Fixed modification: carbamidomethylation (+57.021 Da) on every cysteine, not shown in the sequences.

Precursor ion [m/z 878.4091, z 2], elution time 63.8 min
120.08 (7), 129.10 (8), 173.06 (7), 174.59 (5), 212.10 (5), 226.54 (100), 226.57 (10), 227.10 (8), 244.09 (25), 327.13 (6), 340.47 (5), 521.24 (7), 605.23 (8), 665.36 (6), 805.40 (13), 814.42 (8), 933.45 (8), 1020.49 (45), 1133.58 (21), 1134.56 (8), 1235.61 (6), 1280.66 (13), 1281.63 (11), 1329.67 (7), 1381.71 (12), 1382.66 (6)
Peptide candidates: {"DGAMTFISQGARPNYQ": "confident"}
Precursor error: -0.6 ppm | Bonds covered: 9 of 15 | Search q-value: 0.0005 | Termini: one end was not made by the enzyme
Fragment ions: immonium F (120.08); b2+ (173.06); PN internal (212.10); b3+ (244.09); y4+ (521.24); b6-H2O+ (605.23); y7+ (805.40); y8+ (933.45); y9+ (1020.49); y10+ (1133.58); b12+ (1235.61); y11+ (1280.66); y12+ (1381.71)

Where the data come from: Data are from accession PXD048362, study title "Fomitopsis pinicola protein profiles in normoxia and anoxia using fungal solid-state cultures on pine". Organism: Fomitopsis pinicola. enzyme=trypsin. The peptides were measured on Orbitrap Exploris 480.